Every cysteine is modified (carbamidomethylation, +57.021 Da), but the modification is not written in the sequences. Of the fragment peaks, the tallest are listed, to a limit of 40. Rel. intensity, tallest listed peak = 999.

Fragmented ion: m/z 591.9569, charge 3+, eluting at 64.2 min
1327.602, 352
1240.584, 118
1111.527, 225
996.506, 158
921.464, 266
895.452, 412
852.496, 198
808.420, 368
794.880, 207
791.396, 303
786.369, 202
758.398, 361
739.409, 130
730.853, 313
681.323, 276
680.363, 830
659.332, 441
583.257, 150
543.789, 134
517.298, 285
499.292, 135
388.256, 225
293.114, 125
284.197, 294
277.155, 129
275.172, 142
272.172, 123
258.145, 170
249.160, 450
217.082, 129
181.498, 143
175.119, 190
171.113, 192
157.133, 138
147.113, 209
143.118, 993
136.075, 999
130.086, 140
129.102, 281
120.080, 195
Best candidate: GILYSEDTSQYELQK [0.99]
Modifications: none
Chemical formula: C78H120N18O29
Calculated mass: 1772.8469 Da
Precursor mass error: +1.1 ppm
Share of listed intensity explained: 68%
Backbone bonds with an ion: 12 of 14
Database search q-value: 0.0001
Identified fragments:
y1-H2O: 129.102
y1-NH3: 130.086
imm Y: 136.075
a2: 143.118
y1: 147.113
b2: 171.113
int. SE: 217.082
int. LY-CO: 249.160
y2-NH3: 258.145
y2: 275.172
int. LY: 277.155
b3: 284.197
int. YE: 293.114
y3: 388.256
y4-H2O: 499.292
y4: 517.298
y5: 680.363
y6-NH3: 791.396
y6: 808.420
y7: 895.452
y8: 996.506
y9: 1111.527
y11: 1327.602

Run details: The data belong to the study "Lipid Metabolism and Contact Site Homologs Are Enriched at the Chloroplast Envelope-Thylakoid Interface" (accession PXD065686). Organism: Lathyrus oleraceus. Conditions of this sample: material: chloroplast membrane fraction; extract: sucrose gradient membrane fraction, in-gel tryptic digest. Digestion was done with trypsin. The instrument in this experiment was Orbitrap Eclipse.